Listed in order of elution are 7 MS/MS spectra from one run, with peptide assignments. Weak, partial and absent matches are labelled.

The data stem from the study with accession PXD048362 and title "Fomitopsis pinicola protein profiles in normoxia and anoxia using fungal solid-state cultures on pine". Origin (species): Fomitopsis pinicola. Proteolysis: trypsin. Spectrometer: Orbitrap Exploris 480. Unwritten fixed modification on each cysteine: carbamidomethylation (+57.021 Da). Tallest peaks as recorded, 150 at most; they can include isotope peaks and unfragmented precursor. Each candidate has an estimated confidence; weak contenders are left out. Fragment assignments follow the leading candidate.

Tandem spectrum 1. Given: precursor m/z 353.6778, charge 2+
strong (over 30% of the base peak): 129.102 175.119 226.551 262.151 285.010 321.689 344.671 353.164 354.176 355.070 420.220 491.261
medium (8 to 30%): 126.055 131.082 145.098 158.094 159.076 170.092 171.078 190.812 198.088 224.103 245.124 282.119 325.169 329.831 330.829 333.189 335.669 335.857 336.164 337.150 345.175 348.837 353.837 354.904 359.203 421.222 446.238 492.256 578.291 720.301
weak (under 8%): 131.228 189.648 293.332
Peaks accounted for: -
Candidates, best first: unknown
Precursor neutral mass: 705.341 Da

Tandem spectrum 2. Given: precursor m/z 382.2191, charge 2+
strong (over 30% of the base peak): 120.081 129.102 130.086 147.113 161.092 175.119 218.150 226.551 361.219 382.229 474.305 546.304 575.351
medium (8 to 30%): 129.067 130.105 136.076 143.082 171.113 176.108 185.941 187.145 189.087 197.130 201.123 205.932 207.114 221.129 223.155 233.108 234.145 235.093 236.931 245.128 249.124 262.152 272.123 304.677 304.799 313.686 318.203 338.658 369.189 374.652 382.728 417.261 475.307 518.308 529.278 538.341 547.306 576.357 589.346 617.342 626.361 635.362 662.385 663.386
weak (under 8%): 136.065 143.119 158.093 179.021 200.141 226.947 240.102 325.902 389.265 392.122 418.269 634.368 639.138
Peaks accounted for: 175.119 -> y1 | 262.152 -> y2 | 361.219 -> y3 | 474.305 -> y4 | 575.351 -> y5 | 662.385 -> y6 | 189.087 -> b2 | 158.093 -> y1-NH3 | 245.128 -> y2-NH3 | 272.123 -> b3-H2O | 161.092 -> a2 | 475.307 -> y4 M+1 | 576.357 -> y5 M+1 | 663.386 -> y6 M+1
Candidates, best first: {"TSTLVSR": "good, 95%"}
Molecular formula: C31H58N10O12
Monoisotopic mass: 762.4236 Da
Precursor neutral mass: 762.424 Da

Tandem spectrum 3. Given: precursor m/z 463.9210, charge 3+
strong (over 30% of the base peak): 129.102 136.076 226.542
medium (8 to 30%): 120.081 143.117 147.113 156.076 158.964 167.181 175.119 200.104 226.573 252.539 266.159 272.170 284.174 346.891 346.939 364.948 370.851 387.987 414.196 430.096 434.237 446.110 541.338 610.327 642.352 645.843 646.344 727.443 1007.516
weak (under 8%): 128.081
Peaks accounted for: 147.113 -> y1 | 284.174 -> y2 | 610.327 -> y10(2+) | 645.843 -> y11(2+) | 642.352 -> b6 | 129.102 -> y1-H2O | 266.159 -> y2-H2O | 143.117 -> a2 | 136.076 -> imm. Y | 646.344 -> y11(2+) M+1
Candidates, best first: {"VALRSDSYTIHK": "good, 90%"}
Molecular formula: C61H100N18O19
Monoisotopic mass: 1388.7412 Da
Precursor neutral mass: 1388.741 Da

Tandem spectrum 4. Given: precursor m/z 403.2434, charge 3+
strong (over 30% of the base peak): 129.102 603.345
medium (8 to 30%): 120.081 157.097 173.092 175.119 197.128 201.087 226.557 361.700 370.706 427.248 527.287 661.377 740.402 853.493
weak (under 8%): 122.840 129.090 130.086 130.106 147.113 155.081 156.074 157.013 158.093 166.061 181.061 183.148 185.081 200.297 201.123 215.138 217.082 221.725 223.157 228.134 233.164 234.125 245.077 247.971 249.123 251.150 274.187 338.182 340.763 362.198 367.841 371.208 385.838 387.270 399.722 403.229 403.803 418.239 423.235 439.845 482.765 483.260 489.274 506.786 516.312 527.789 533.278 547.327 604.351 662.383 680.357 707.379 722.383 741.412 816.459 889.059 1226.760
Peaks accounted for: -
Candidates, best first: no reliable match
Precursor neutral mass: 1206.708 Da

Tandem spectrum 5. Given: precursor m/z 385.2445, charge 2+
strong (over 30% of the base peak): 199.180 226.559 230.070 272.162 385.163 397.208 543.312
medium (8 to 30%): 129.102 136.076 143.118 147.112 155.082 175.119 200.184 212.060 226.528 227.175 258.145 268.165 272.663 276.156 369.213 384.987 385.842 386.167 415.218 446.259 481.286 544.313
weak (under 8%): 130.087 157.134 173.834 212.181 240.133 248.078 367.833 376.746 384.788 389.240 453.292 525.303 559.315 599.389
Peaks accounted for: 147.112 -> y1 | 276.156 -> y2 | 389.240 -> y3 | 446.259 -> y4 | 543.312 -> y5 | 272.162 -> y5(2+) | 227.175 -> b2 | 129.102 -> y1-H2O | 130.087 -> y1-NH3 | 258.145 -> y2-H2O | 525.303 -> y5-H2O | 199.180 -> a2 | 155.082 -> int. PG | 268.165 -> int. IPG | 397.208 -> int. PGLE | 200.184 -> a2 M+1 | 272.663 -> y5(2+) M+1 | 544.313 -> y5 M+1
Candidates, best first: {"LIPGLEK": "good, 90%"}
Molecular formula: C36H64N8O10
Monoisotopic mass: 768.4745 Da
Precursor neutral mass: 768.474 Da

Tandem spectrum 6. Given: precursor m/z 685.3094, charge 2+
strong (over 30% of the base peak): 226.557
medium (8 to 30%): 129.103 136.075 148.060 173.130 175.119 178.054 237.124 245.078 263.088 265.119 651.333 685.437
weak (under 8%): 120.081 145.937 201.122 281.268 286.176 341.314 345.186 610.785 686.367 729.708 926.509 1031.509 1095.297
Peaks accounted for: -
Candidates, best first: no reliable match
Precursor neutral mass: 1368.604 Da

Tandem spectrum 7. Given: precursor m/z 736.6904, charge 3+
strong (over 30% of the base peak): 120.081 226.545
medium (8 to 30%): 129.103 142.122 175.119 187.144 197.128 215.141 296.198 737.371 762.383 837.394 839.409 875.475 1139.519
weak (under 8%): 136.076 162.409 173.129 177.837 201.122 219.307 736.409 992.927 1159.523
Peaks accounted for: -
Candidates, best first: no reliable match
Precursor neutral mass: 2207.049 Da